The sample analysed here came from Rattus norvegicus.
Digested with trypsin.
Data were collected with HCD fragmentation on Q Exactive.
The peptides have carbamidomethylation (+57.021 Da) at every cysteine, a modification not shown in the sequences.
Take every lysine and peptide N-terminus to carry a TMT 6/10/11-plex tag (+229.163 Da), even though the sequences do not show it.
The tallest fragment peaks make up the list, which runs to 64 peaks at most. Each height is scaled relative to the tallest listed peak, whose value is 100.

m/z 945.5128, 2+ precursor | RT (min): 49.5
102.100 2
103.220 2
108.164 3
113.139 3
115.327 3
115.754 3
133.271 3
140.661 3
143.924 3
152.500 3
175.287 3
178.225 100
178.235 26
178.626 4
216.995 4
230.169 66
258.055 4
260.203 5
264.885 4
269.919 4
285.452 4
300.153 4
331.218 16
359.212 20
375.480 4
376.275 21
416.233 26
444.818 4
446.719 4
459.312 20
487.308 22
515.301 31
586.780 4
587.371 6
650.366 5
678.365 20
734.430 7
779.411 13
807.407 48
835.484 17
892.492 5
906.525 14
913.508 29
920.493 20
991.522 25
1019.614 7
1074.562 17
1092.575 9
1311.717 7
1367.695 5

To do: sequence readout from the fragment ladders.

Neutral precursor mass: 1889.011 Da, from m/z 945.5128 at charge 2+.

For the b series, read from the N-terminus and start from a proton (1.007):
b1 359.212: +358.205 = E with the terminal +229.16
b2 416.233: +57.021 = G
b3 515.301: +99.068 = V
b4 678.365: +163.064 = Y
b5 807.407: +129.042 = E
b6 920.493: +113.086 = L/I
b7 991.522: +71.029 = A
b8 1092.575: +101.053 = T
b10 1367.695: +275.120 = perhaps F + Q (order unknown)
Spacing between the final b ion and MH+ minus water: 504.31 = perhaps F + K(+229.16), or K(+229.16) + M(+15.99) (order unknown)

Combined: EGVYELAT{275.120}{504.31}. These steps give only the mass of each gap. L is written for L/I.

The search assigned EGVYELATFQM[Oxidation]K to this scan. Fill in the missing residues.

FQ weighs 275.127, for the gap of 275.120.
M[Oxidation]K[TMT6plex] weighs 504.293, for the gap of 504.31.
The peptide's calculated mass is 1889.001 Da.

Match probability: 0.90
Peaks accounted for:
| m/z | ion |
|---|---|
| 230.17 | intact tag |
| 331.22 | a1 |
| 359.21 | b1 |
| 376.28 | y1 |
| 416.23 | b2 |
| 459.31 | y2-CH4SO |
| 487.31 | a3 |
| 515.30 | b3 |
| 587.37 | y3-CH4SO |
| 650.37 | a4 |
| 678.37 | b4 |
| 779.41 | a5 |
| 807.41 | b5 |
| 835.48 | y5-CH4SO |
| 892.49 | a6 |
| 906.53 | y6-CH4SO |
| 913.51 | p-CH4SO²⁺ |
| 920.49 | b6 |
| 991.52 | b7 |
| 1074.56 | b8-H2O |
| 1092.58 | b8 |
| 1311.72 | y9-CH4SO |
| 1367.70 | b10 |